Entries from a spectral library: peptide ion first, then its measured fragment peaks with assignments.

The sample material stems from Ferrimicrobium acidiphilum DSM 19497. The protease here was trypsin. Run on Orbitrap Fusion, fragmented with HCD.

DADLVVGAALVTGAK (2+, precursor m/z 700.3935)
159.076 2 a2+
173.394 11
187.071 4 b2+
229.119 2 internal DL
275.171 3 y3+
302.098 35 b3+
321.209 2
328.185 3 internal DLV
356.145 2
376.219 7 y4+
387.187 10 a4+
399.227 2 internal ADLV
401.167 3
412.254 2
415.182 34 b4+
468.247 2
469.232 3
475.290 4 y5+
486.256 8 a5+
496.239 2 b5-H2O+
514.251 28 b5+
585.326 2 a6+
588.372 5 y6+
613.321 7 b6+
659.411 9 y7+
670.337 2 b7+
694.376 2
730.445 11 y8+
741.381 2 b8+
787.297 2
787.467 72 y9+
787.635 2
812.415 2 b9+
855.422 2
856.405 2
886.536 100 y10+
983.459 2
985.606 37 y11+
1098.682 3 y12+
1213.718 3 y13+
Match confidence: 99%